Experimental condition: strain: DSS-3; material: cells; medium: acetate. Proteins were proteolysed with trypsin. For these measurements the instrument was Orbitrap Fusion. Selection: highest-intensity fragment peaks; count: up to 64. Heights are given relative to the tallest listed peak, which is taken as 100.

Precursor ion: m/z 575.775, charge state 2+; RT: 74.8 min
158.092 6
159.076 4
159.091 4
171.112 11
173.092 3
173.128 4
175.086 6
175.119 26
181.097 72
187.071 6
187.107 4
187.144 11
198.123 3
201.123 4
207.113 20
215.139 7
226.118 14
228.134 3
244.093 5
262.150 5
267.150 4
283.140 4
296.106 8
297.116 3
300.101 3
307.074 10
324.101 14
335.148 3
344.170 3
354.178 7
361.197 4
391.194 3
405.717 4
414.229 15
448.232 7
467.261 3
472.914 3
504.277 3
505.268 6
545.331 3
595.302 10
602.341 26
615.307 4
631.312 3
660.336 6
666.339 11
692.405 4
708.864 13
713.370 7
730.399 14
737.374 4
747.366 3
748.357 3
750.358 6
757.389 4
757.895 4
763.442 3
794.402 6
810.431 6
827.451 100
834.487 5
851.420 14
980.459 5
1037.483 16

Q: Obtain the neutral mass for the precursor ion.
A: 1149.535 Da, calculated as (m/z − 1.00728) × 2.

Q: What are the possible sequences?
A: YC(+57.02)PQGALWR (near certain, 99%)

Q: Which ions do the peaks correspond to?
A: y1-NH3 at 158.09 | imm(W) at 159.09 | y1 at 175.12 | internal PQG at 283.14 | a2 at 296.11 | b2 at 324.10 | y2-NH3 at 344.17 | internal PQGA at 354.18 | y2 at 361.20 | y7-NH3++ at 405.72 | y7++ at 414.23 | internal PQGAL at 467.26 | y5 at 602.34 | y6-NH3 at 713.37 | y6 at 730.40 | y7-NH3 at 810.43 | y7 at 827.45
Probably co-isolated: IGEGGAAFLC(+57.02)R (2+), giving b2 at 171.11 | y2 at 335.15 | y3 at 448.23 | y4 at 595.30 | y5 at 666.34 | y6 at 737.37 | y7 at 794.40 | y8 at 851.42 | y9 at 980.46 | y10 at 1037.48